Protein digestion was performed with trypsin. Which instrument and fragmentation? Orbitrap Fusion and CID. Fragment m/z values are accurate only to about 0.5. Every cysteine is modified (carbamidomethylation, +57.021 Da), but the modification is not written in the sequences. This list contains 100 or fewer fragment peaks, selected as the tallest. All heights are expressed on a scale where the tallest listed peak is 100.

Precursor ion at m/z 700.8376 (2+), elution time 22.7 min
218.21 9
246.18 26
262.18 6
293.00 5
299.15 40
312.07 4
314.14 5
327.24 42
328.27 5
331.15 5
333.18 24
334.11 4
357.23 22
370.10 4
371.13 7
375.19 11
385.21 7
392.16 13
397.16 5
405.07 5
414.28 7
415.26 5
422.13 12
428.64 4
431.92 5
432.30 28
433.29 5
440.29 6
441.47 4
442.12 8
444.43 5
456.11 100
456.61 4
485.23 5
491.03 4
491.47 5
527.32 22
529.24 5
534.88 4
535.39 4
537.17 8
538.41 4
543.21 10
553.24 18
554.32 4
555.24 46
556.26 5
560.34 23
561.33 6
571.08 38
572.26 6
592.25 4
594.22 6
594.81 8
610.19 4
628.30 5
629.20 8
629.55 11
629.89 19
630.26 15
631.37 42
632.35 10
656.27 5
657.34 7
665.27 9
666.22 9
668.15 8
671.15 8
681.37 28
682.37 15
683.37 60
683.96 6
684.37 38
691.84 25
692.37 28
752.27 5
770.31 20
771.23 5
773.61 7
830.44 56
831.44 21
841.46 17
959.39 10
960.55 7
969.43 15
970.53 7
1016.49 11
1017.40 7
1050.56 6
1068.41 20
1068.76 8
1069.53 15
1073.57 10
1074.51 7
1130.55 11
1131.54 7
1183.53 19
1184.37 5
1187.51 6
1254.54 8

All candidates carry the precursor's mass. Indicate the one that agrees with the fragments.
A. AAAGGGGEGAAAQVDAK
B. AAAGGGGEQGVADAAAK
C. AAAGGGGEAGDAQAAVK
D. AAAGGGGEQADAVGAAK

Choice A (AAAGGGGEGAAAQVDAK).

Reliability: high
Fragment matches:
y(2)	218.21
y(3)	333.18
a(6)	357.23
b(6)	385.21
y(4)	432.30
y(4) iso1	433.29
b(7)	442.12
y(12)(2+)	537.17
a(8) or y(5)-17	543.21
b(8)-18	553.24
b(8)-18 iso1	554.32
y(5)	560.34
y(5) iso1	561.33
b(9)-18	610.19
b(9)	628.30
y(15)(2+)	629.89
y(6)	631.37
y(6) iso1	632.35
y(16)(2+)	665.27
b(10)-18	681.37
b(10)-18 iso1	682.37
p-18(2+)	691.84
b(11)-18	752.27
b(11)	770.31
b(11) iso1	771.23
y(9)	830.44
y(9) iso1	831.44
b(12)	841.46
y(10)	959.39
y(10) iso1	960.55
b(13)	969.43
b(13) iso1	970.53
y(11)	1016.49
y(11) iso1	1017.40
b(14)-18	1050.56
b(14)	1068.41
y(12)	1073.57
y(12) iso1	1074.51
y(13)	1130.55
y(13) iso1	1131.54
b(15)	1183.53
b(15) iso1	1184.37
y(14)	1187.51
b(16)	1254.54